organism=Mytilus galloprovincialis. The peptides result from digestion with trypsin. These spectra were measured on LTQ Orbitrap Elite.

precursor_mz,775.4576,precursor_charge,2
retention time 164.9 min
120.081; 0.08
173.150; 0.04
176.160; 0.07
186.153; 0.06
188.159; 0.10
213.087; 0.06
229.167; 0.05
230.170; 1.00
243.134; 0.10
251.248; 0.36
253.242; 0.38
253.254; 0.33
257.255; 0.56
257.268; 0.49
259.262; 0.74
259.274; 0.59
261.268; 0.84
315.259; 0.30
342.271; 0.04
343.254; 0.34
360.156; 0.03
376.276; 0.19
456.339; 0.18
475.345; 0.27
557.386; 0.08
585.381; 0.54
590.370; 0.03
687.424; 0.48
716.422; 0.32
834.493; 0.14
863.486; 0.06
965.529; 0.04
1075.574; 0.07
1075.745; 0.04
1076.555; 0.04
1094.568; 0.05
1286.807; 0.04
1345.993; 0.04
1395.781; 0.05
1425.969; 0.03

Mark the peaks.
y1 +K[TMT6plex] 376.276; y2 +V 475.345; y3 +D 590.370; y4 +P 687.424; y5 +F 834.493; y6 +M 965.529; y7 +E 1094.568; b1 +[TMT6plex]-I 343.254; b2 +L 456.339; b3 +E 585.381; b4 +M 716.422; b5 +F 863.486; b7 +PD 1075.574; y7-H2O 1076.555; a1 315.259; a3 557.386; int(FPD) 360.156; immonium F 120.081; whole tag 230.170

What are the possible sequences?
1. [TMT6plex]-ILEMFPDVK[TMT6plex] [99%]

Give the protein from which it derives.
ADP-dependent glucokinase (MGAL_10B023271, A0A8B6C5E6), residues 147 to 155.

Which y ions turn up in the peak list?
y1, y2, y3, y4, y5, y6 and y7.

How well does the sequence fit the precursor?
Calc. m/z 775.4568, error +1.0 ppm.

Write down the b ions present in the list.
b1, b2, b3, b4, b5 and b7.